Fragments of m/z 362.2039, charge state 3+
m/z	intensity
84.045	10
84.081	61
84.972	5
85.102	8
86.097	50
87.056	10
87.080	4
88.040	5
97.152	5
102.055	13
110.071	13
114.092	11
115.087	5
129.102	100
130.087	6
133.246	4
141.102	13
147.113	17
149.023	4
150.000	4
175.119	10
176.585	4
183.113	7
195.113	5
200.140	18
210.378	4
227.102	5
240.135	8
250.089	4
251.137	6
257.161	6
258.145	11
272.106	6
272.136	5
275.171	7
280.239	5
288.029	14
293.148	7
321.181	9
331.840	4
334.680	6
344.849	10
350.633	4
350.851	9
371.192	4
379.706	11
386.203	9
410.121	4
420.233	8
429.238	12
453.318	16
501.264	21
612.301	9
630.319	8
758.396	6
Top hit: NLVKEPEQK
Probability: 99%
Could also be: -
Modified residues: none; Backbone bonds with an ion: 6 of 8; Organism: Drosophila melanogaster; Observed mass: 1083.590 Da
Annotated peaks:
84.045	10	E-H2O immonium
84.081	61	K-NH3 immonium
84.972	5	unassigned
85.102	8	unassigned
86.097	50	L/I immonium
87.056	10	a1
87.080	4	unassigned
88.040	5	unassigned
97.152	5	unassigned
102.055	13	E immonium
110.071	13	unassigned
114.092	11	unassigned
115.087	5	unassigned
129.102	100	y1-H2O
130.087	6	y1-NH3
133.246	4	unassigned
141.102	13	unassigned
147.113	17	y1
149.023	4	unassigned
150.000	4	unassigned
175.119	10	unassigned
176.585	4	unassigned
183.113	7	unassigned
195.113	5	unassigned
200.140	18	a2
210.378	4	unassigned
227.102	5	unassigned
240.135	8	unassigned
250.089	4	unassigned
251.137	6	y4^2
257.161	6	y2-H2O
258.145	11	y2-NH3
272.106	6	unassigned
272.136	5	unassigned
275.171	7	y2
280.239	5	unassigned
288.029	14	unassigned
293.148	7	unassigned
321.181	9	unassigned
331.840	4	unassigned
334.680	6	unassigned
344.849	10	unassigned
350.633	4	unassigned
350.851	9	unassigned
371.192	4	y6-NH3^2
379.706	11	y6^2
386.203	9	y3-H2O
410.121	4	unassigned
420.233	8	y7-H2O^2
429.238	12	y7^2
453.318	16	unassigned
501.264	21	y4
612.301	9	y5-H2O
630.319	8	y5
758.396	6	y6

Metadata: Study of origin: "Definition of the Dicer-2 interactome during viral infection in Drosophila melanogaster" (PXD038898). Derived from Drosophila melanogaster. Sample details: material: whole adult flies; extract: anti-GFP immunoprecipitate. Proteins were proteolysed with trypsin. For these measurements the instrument was Q Exactive.